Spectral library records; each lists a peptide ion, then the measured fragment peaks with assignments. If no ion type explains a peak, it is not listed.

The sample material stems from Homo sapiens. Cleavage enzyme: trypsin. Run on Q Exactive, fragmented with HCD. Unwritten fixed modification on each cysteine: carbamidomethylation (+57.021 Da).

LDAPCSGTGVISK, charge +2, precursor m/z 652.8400
129.104  6655 [y1-H2O]
130.088  1185 [y1-NH3]
133.044  629 [immonium C(cam)]
141.104  760 [internal-AP-CO]
147.115  2964 [y1]
169.100  689 [internal-AP]
201.126  1863 [a2]
229.121  6802 [b2]
230.100  624 [internal-PC-CO]
234.148  2605 [y2]
258.095  1738 [internal-PC]
300.160  1304 [b3]
347.234  1262 [y3]
494.257  712 [y10-H2O²⁺]
503.261  10000 [y10²⁺]
538.780  1458 [y11²⁺]
661.398  1266 [y7]
748.428  2954 [y8]
908.457  2659 [y9]
1005.511  3574 [y10]
Assignment confidence: 0.99

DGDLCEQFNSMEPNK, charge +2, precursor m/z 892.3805
129.104  1690 [y1-H2O]
147.115  1642 [y1]
261.161  1052 [y2]
288.086  7247 [b3]
358.213  10000 [y3]
373.177  1422 [a4]
401.172  1321 [b4]
469.245  1943 [y4-H2O]
487.262  1632 [y4]
705.332  1985 [y6]
819.369  2735 [y7]
1223.545  3092 [y10]
1383.586  2766 [y11]
Assignment confidence: 0.99